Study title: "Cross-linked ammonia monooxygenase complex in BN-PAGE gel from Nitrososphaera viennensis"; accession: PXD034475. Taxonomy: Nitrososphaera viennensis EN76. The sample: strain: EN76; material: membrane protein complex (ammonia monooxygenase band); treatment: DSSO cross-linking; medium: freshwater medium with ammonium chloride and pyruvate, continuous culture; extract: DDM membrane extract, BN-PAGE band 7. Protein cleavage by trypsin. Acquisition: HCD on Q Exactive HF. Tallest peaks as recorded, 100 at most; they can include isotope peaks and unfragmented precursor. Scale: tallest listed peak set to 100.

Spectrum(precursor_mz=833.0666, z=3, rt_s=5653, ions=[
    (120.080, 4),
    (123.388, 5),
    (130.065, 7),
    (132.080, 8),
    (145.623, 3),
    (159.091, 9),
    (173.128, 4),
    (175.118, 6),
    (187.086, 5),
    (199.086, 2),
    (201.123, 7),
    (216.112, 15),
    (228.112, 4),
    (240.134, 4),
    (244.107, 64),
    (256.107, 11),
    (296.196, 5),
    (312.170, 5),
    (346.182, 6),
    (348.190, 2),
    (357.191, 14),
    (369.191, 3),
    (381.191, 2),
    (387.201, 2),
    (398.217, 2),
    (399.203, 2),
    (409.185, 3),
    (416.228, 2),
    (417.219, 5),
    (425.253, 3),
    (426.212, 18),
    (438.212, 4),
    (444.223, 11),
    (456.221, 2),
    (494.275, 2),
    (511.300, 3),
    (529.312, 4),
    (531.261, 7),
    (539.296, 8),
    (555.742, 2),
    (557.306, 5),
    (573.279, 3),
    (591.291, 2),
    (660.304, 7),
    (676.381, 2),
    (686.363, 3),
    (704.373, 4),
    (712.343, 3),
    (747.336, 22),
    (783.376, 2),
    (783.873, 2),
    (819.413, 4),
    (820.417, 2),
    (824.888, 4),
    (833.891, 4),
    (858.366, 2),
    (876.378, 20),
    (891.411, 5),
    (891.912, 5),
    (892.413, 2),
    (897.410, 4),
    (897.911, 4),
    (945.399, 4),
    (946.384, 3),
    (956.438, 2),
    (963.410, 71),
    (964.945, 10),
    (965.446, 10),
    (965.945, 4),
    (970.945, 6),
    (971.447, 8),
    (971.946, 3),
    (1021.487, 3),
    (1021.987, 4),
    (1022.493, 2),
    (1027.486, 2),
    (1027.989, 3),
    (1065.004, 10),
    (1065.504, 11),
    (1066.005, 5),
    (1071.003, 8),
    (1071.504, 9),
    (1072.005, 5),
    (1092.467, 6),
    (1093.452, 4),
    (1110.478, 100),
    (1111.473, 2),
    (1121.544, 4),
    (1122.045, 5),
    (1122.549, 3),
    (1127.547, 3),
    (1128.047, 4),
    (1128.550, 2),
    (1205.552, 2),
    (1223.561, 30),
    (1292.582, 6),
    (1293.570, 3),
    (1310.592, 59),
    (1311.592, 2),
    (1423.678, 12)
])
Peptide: no peptide assigned